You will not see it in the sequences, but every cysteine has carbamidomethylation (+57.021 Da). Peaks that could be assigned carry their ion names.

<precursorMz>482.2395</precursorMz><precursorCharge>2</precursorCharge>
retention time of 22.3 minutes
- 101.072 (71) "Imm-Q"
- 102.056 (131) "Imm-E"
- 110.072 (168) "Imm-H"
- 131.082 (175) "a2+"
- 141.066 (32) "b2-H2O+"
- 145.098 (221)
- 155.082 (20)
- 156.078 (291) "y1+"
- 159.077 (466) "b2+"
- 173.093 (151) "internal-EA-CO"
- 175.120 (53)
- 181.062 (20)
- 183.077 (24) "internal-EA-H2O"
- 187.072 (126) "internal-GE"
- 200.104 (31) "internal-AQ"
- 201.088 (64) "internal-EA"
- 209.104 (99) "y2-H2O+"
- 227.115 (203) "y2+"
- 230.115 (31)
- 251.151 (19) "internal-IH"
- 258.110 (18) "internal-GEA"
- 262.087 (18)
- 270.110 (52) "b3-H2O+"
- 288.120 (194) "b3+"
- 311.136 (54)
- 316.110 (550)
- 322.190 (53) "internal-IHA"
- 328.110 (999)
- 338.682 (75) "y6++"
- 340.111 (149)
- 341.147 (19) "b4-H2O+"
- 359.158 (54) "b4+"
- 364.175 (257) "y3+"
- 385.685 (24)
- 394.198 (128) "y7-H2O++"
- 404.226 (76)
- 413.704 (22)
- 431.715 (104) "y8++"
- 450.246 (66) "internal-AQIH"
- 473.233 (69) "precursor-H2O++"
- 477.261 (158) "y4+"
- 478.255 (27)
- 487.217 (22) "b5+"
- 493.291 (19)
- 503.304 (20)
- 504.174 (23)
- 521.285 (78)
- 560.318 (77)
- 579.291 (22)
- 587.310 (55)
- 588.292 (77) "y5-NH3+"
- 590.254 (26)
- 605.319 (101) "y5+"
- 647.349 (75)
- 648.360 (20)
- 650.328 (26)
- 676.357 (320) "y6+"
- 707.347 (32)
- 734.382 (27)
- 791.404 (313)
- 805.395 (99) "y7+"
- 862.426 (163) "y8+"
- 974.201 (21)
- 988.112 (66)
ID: TGEAQIHAH, very high, 99%
Modifications: none
Calculated mass: 962.4570 Da
Mass error: +7.7 ppm
Bond coverage: 8 of 8
Observed mass: 962.464 Da

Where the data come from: The sample was obtained from Homo sapiens. Recorded for this sample: method: Q Exactive, LC-MS/MS. For these spectra the fragmentation method was HCD.